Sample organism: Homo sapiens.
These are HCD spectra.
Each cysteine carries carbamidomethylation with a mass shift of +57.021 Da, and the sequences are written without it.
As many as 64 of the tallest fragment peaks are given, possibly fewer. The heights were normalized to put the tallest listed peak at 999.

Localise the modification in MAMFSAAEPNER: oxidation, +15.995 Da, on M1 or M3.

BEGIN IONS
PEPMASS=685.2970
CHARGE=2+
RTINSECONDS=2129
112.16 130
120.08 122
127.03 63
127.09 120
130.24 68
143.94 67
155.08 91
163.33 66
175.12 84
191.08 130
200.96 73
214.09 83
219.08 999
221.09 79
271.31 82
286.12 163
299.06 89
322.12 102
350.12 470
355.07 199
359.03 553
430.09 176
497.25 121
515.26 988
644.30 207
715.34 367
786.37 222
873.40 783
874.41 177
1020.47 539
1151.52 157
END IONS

Assigned site M1: M[Oxidation]AMFSAAEPNER. M1 accounts for b2 at 219.08 and y10 at 1151.52, which M3 cannot do.

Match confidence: confident
Annotated peaks: 120.08 (imm. F), 155.08 (b2-CH4SO), 175.12 (y1), 191.08 (a2), 219.08 (b2), 286.12 (b3-CH4SO), 322.12 (a3), 350.12 (b3), 497.25 (y4-H2O), 515.26 (y4), 644.30 (y5), 715.34 (y6), 786.37 (y7), 873.40 (y8), 1020.47 (y9), 1151.52 (y10)